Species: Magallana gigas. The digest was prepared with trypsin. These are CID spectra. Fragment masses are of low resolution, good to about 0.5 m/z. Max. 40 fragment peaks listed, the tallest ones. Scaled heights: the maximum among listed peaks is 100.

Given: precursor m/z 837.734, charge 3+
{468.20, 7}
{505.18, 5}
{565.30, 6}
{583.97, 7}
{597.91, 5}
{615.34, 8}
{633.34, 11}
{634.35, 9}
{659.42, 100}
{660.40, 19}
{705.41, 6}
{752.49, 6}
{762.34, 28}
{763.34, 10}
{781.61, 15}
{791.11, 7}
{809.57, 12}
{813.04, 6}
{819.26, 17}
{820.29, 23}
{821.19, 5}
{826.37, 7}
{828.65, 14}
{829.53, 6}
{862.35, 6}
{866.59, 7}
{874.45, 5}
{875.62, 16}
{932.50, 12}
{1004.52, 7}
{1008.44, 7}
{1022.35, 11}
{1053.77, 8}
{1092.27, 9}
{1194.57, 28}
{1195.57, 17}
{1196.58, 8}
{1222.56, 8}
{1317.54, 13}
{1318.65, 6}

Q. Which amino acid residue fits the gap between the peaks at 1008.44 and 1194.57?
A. Between the peaks lies a gap of 186.13, matching tryptophan (W), for which the residue mass is 186.08.

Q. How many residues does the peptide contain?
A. Number of residues: 23.

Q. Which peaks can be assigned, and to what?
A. 505.18 y4; 565.30 b5; 597.91 b11++; 659.42 y12++; 705.41 y6; 752.49 y13++; 762.34 y7; 763.34 y7 iso1; 809.57 y15++; 819.26 b15++; 875.62 b16++ or y8; 932.50 y9; 1008.44 b10; 1053.77 b20++; 1092.27 y10; 1194.57 b11; 1195.57 b11 iso1; 1317.54 y12; 1318.65 y12 iso1

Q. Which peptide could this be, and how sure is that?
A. TNHLVTVEGGWPQC(cam)GIGAEVC(cam)AR
Estimated confidence: 99%